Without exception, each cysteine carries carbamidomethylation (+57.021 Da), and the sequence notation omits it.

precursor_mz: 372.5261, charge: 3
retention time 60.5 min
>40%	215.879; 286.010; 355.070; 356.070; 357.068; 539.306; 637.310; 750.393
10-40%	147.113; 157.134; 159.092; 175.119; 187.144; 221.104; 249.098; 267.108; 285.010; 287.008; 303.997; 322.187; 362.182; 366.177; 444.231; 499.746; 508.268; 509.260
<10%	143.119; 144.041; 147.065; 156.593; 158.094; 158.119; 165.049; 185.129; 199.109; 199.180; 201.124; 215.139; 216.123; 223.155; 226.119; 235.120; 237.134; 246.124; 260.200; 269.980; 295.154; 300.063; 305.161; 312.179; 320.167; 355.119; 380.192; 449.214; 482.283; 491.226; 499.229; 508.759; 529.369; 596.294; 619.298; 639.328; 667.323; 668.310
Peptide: VEHIEWFR (99%)
Chemical formula: C53H74N14O13; Theoretical neutral mass: 1114.5560 Da; Precursor mass error: +0.4 ppm; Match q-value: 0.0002; Protein: Small ribosomal subunit protein mS31 (MRPS31, P82925); Location: 361-368; Organism: Bos taurus; Measured neutral mass: 1114.556 Da; Order taken from the database: V1-E2
Peak labels: 175.12: y1, 322.19: y2, 508.27: y3, 637.31: y4, 750.39: y5, 444.23: y6²⁺, 366.18: b3, 158.09: y1-NH3, 305.16: y2-NH3, 246.12: y3-NH3²⁺, 619.30: y4-H2O, 499.75: y7-H2O²⁺, 201.12: a2, 362.18: int. EHI-H2O, 380.19: int. EHI, 159.09: immonium W

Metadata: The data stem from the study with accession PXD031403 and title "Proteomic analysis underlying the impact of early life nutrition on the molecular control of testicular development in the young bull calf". The sample was obtained from Bos taurus. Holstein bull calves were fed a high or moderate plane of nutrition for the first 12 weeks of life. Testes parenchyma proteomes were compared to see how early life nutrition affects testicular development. Cleaved with trypsin. Fragmentation: HCD; instrument: Q Exactive.